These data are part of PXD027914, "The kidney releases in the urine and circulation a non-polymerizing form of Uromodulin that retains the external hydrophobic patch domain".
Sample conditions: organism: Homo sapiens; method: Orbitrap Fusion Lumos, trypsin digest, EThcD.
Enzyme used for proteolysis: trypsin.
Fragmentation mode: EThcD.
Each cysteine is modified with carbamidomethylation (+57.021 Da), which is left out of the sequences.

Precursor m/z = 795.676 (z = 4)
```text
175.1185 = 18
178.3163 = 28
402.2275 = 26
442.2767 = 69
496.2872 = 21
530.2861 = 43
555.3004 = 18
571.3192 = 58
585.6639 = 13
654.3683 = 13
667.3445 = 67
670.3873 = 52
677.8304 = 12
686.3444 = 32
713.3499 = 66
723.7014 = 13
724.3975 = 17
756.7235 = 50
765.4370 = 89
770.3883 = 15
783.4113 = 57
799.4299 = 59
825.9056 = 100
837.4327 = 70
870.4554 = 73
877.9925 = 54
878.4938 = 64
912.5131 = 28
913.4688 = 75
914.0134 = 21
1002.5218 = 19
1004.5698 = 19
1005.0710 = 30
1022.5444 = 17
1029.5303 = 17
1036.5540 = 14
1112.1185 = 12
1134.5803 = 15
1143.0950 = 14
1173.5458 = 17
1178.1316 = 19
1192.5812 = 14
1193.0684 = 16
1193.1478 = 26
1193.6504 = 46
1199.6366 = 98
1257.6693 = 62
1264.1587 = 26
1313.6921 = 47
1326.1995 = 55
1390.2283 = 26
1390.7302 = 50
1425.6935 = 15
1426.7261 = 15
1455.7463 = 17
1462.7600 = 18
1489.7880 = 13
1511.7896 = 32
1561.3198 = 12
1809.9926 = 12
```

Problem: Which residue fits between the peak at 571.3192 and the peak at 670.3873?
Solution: Gap of 99.0681 observed, consistent with residue mass 99.0684 for valine (V).

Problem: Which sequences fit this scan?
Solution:
* RPVQHEYVDMVAPQPPPVQVIEVEPAVR	99%

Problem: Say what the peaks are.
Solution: b14++ (825.91); c21++ (1199.64); y14++ (765.44); b24+++ (913.47); b23+++ (870.46); b22+++ (837.43); y4 (442.28); b12++ (713.35); y16++ iso1 (878.49); y7 (799.43); y5 (571.32); z7 (783.41); y16++ (877.99); y6 (670.39); b20+++ (756.72); c23++ (1313.69); c11++ (686.34); c27++ (1511.79); y8 (912.51); c22++ (1264.16); b27+++ (1002.52); y1 (175.12); z5 (555.30); z26++ (1455.75); c18++ (1029.53); b12 (1425.69); c13++ (770.39); b20++ (1134.58); c20++ (1143.10); z6 (654.37); b19+++ (723.70); b11++ (677.83); z17 (1809.99)

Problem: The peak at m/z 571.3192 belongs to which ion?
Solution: That peak, m/z 571.3192, is y5: the last 5 residues (EPAVR), charge 1+.

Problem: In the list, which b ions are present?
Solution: b11, b12, b14, b19, b20, b22, b23, b24 and b27.

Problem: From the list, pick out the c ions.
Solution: c11, c13, c18, c20, c21, c22, c23 and c27.

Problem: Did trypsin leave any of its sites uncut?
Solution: It has none.